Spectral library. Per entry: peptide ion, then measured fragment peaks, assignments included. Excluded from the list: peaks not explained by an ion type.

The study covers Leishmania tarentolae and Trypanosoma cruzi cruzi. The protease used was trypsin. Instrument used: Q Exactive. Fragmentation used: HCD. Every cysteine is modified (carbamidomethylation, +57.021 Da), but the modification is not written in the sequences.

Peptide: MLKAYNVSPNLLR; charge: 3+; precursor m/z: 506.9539
136.075	24	imm Y
158.093	6	y1-NH3
175.119	30	y1
184.108	5	int. PN-CO
212.103	12	int. PN
217.137	30	a2
325.186	8	int. PNL
401.287	13	y3
515.331	11	y4
595.356	7	y5-NH3
612.383	100	y5
699.415	21	y6
704.348	6	b6-NH3
721.368	18	b6
820.446	9	b7
Assignment confidence: firm

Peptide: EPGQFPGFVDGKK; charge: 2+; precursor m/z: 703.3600
101.072	6	imm Q
120.081	8	imm F
129.102	38	y1-H2O
130.087	11	y1-NH3
147.113	17	y1
155.081	5	int. PG
186.087	66	int. GQ
186.124	6	int. GK
199.108	9	a2
209.092	33	b2-H2O
283.140	76	int. PGQ
301.150	5	int. DGK
332.229	21	y3
394.172	57	b4-H2O
447.255	14	y4
516.247	14	int. PGFVD
541.239	13	b5-H2O
546.325	9	y5
693.392	3	y6
750.417	11	y7
829.448	6	y8-H2O
847.468	100	y8
976.516	3	y9-H2O
994.533	30	y9
Assignment confidence: firm

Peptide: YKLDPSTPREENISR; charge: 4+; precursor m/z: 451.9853
136.076	69	imm Y
158.093	8	y1-NH3
175.119	24	y1
229.118	12	int. LD
245.124	8	y2-NH3
260.642	6	b4(2+)
262.151	43	y2
275.139	6	b2-NH3
292.165	17	b2
357.213	13	int. KLD
375.235	13	y3
405.249	9	b3
489.278	8	y4
492.250	15	y8-NH3(2+)
500.762	100	y8(2+)
520.277	37	b4
551.285	22	y9(2+)
594.801	10	y10(2+)
626.294	8	int. PREEN
643.331	7	y11(2+)
686.351	14	b6-H2O
704.360	8	b6
747.365	8	y6
Assignment confidence: firm